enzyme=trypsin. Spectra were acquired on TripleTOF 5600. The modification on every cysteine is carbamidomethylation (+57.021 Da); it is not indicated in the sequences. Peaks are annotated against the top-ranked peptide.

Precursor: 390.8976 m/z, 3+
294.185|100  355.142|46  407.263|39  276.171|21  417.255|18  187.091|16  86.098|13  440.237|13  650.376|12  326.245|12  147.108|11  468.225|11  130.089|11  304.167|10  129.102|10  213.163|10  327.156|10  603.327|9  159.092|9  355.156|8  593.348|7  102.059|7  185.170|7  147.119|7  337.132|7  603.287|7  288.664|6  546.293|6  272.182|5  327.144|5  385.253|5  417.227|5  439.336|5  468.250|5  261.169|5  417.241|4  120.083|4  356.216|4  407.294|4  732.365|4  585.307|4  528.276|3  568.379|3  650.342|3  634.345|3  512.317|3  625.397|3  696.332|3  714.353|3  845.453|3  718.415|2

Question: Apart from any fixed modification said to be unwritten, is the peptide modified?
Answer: No modifications to list.

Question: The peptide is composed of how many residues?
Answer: Residues: 10.

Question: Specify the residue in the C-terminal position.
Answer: R, that is, arginine.

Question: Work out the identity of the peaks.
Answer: y_2 +ER = 304.167, y_3 +L = 417.255, y_4 +E = 546.293, y_5 +G = 603.327, y_6 +E = 732.365, y_7 +L = 845.453, b_2 +LV = 213.163, b_3 +I = 326.245, b_4 +L = 439.336, b_5 +E = 568.379, b_6 +G = 625.397, y_4-H2O = 528.276, y_5-H2O = 585.307, y_6-H2O = 714.353, a_2 = 185.170, imm. L/I = 86.098

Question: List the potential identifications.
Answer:
* LVILEGELER (0.99)

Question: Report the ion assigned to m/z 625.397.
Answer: m/z: 625.397 | Ion: b_6 | Description: the first 6 residues (LVILEG), charge 1+

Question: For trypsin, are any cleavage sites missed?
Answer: No, none.